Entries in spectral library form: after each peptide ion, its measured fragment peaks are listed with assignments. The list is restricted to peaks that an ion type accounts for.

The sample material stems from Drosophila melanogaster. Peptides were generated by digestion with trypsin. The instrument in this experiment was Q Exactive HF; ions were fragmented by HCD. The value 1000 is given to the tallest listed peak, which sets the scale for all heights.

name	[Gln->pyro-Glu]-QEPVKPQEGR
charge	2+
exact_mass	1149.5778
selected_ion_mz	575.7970
mz	Intensity	Ion
586.296	1000	y5+
714.392	164	y6+
455.759	164	y8++
169.134	156	PV-CO internal
338.134	142	b3+
325.223	122	PVK internal
232.141	91	y2+
357.699	84	y6++
409.209	63	a4+
84.081	60	Imm-K-NH3
489.250	50	y4+
197.129	50	PV internal
437.206	36	b4+
241.084	33	b2+
//
P(correct): 99%

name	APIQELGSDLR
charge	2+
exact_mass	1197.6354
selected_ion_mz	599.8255
mz	Intensity	Ion
288.203	1000	y2+
917.474	989	y8+
86.097	713	Imm-L/I
789.410	647	y7+
169.098	563	b2+
1030.557	457	y9+
660.370	436	y6+
547.281	384	y5+
141.102	341	a2+
183.149	308	PI-CO internal
900.441	282	y8-NH3+
175.119	194	y1+
564.312	176	y10++
211.145	162	PI internal
339.204	155	PIQ internal
539.287	118	b5+
899.460	117	y8-H2O+
410.242	105	b4+
282.182	101	b3+
468.245	89	PIQE internal
652.362	82	b6+
101.072	81	Imm-Q
555.797	66	y10-NH3++
84.045	65	Imm-E-H2O
258.110	65	QE internal
911.441	62	b9+
771.403	59	y7-H2O+
242.151	56	IQ internal
581.334	56	PIQEL internal
450.231	55	y8-H2O++
490.259	54	y4+
88.040	51	Imm-D
522.262	48	b5-NH3+
264.173	48	b3-H2O+
//
P(correct): 99%